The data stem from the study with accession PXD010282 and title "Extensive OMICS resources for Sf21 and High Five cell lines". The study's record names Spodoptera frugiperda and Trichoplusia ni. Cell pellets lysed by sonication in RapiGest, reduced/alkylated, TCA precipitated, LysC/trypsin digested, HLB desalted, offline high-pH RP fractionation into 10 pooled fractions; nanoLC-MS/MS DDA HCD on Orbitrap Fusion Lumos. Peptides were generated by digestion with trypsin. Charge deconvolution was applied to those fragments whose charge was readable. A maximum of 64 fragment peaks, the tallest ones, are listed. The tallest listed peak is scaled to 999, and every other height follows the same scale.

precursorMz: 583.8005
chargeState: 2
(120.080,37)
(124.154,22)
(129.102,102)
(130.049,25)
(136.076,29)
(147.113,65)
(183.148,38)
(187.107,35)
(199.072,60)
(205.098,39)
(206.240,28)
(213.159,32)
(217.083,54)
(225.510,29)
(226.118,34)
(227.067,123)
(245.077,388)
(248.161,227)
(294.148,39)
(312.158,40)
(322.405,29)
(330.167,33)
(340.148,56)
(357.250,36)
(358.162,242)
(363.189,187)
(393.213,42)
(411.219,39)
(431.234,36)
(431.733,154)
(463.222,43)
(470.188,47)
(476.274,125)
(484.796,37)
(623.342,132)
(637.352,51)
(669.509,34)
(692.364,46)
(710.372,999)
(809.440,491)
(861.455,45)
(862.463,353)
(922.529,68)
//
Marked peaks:
147.113  y1 +K
248.161  y2 +T
363.189  y3 +D
476.274  y4 +I
623.342  y5 +F
710.372  y6 +S
809.440  y7 +V
922.529  y8 +L
245.077  b2 +ED
358.162  b3 +L
129.102  y1-H2O
692.364  y6-H2O
227.067  b2-H2O
340.148  b3-H2O
217.083  a2
330.167  a3
187.107  int VS
213.159  int LV
463.222  int SFID
120.080  immonium F
Putative peptide: EDLVSFIDTK - 0.99
Mods: none
Molecular formula: C52H83N11O19
Theoretical neutral mass: 1165.5867 Da
Mass error: -0.2 ppm
Matched intensity: 73%
Backbone bonds with an ion: 8 of 9
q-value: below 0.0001
Taxon: Trichoplusia ni
Order not fixed by the main ion series: E1-D2